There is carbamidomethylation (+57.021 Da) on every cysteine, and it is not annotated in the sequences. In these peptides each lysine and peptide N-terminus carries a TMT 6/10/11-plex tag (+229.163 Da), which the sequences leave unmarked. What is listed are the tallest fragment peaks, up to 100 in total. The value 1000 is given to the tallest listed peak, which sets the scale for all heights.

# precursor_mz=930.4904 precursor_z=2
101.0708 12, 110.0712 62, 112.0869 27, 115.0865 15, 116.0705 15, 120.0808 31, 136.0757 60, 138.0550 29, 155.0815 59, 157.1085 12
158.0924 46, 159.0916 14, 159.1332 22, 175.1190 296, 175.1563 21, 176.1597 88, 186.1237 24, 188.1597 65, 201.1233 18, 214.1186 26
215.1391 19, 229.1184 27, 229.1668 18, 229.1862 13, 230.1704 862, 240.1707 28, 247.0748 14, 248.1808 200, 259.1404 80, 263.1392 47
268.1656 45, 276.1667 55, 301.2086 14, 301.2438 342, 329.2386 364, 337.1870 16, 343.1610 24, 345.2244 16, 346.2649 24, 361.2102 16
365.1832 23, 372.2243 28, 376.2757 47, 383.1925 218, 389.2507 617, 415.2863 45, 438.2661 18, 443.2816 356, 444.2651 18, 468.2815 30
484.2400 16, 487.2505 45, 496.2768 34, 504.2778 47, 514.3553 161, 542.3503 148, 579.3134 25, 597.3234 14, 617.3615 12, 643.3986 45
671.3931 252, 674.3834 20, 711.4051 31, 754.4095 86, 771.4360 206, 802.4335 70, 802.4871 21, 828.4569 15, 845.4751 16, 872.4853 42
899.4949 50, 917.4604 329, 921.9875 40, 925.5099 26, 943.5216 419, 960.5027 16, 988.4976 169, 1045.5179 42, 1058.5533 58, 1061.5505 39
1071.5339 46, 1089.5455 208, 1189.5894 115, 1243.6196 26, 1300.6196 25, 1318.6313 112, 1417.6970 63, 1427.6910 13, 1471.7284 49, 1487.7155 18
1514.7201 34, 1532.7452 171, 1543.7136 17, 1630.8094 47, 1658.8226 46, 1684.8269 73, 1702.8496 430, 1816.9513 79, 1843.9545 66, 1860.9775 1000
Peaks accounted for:
m/z 175.1190: y_1 +R
m/z 276.1667: y_2 +T
m/z 389.2507: y_3 +L
m/z 504.2778: y_4 +D
m/z 617.3615: y_5 +I
m/z 674.3834: y_6 +G
m/z 771.4360: y_7 +P
m/z 872.4853: y_8 +T
m/z 943.5216: y_9 +A
m/z 1058.5533: y_10 +D
m/z 1189.5894: y_11 +M
m/z 1318.6313: y_12 +E
m/z 1417.6970: y_13 +V
m/z 329.2386: b_1 +V
m/z 443.2816: b_2 +N
m/z 542.3503: b_3 +V
m/z 671.3931: b_4 +E
m/z 802.4335: b_5 +M
m/z 917.4604: b_6 +D
m/z 988.4976: b_7 +A
m/z 1089.5455: b_8 +T
m/z 1243.6196: b_10 +PG
m/z 1471.7284: b_12 +ID
m/z 157.1085: y_1-H2O
m/z 158.0924: y_1-NH3
m/z 259.1404: y_2-NH3
m/z 372.2243: y_3-NH3
m/z 487.2505: y_4-NH3
m/z 754.4095: y_7-NH3
m/z 925.5099: y_9-H2O
m/z 1300.6196: y_12-H2O
m/z 1514.7201: y_14-NH3
m/z 1071.5339: b_8-H2O
m/z 301.2438: a_1
m/z 415.2863: a_2
m/z 514.3553: a_3
m/z 643.3986: a_4
m/z 960.5027: a_7
m/z 1061.5505: a_8
m/z 155.0815: int(PG)
m/z 186.1237: int(NV-CO)
m/z 201.1233: int(VE-CO)
m/z 214.1186: int(NV)
m/z 215.1391: int(LT)
m/z 229.1184: int(VE)
m/z 247.0748: int(MD)
m/z 268.1656: int(PGI)
m/z 343.1610: int(NVE)
m/z 383.1925: int(PGID)
m/z 496.2768: int(PGIDL)
m/z 597.3234: int(PGIDLT)
m/z 112.0869: R-NH3 immonium
m/z 230.1704: whole tag
Putative peptide: VNVEMDATPGIDLTR
Match probability: 0.99
Mods: only the fixed ones
Formula: C76[13C]4H135N20[15N]O27S
Precursor mass error: +0.1 ppm
Protein match: Keratin, type I cytoskeletal 13 (KRT13, P13646)
Residues: 258-272
Organism: Homo sapiens

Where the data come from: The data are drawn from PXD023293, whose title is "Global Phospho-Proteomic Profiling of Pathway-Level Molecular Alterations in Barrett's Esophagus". Sample organism: Homo sapiens. Recorded for this sample: material: esophageal biopsy; multiplexed: Barrett's esophagus, paired adjacent normal and non-Barrett's control biopsies. The peptides result from digestion with trypsin. Mass spectrometer used: Q Exactive HF-X. Note that fragments of known charge are reported as if singly charged.